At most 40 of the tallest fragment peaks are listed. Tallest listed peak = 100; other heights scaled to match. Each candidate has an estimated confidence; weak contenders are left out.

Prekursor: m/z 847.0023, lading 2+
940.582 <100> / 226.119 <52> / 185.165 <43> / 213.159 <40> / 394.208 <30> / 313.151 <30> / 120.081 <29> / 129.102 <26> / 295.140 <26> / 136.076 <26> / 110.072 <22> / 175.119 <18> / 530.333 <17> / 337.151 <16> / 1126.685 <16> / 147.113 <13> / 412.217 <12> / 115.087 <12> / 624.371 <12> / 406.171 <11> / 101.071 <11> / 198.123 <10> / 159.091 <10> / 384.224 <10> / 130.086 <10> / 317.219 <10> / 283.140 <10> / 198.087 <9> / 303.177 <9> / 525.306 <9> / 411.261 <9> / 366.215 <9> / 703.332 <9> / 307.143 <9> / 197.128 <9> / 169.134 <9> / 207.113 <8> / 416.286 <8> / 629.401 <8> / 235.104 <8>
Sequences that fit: {"VLEPQSVPTLVNVGLK": 0.99}
PTMs: none | Monoisotopic mass: 1691.9822 Da | Precursor mass error: +4.6 ppm | Observed mass: 1691.990 Da | Residues whose order the peaks leave open: V1-L2, E3-Q5, S6-V7, P8-L10, G14-L15
Matched peaks:
ion	m/z
Imm-Q	101.07
y1-H2O	129.10
y1-NH3	130.09
y1	147.11
a2	185.17
b2	213.16
PQS-H2O internal	295.14
PQS internal	313.15
y3	317.22
NVGL internal	384.22
VPTL internal	411.26
PQSV internal	412.22
y4	416.29
PTLVN internal	525.31
y5	530.33
PTLVNV internal	624.37
y6	629.40
y9	940.58
y11	1126.69

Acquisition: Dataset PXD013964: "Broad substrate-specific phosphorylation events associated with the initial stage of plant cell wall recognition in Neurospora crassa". The sample was obtained from Neurospora crassa. Experimental condition: strain: FGSC 2489; genotype: wild type; medium: Vogel's salts, pre-grown on 2% sucrose; treatment: glucomannodextrins; dose: 2 mM; time: 2 minute. The protease used was trypsin. Instrument of acquisition: Q Exactive.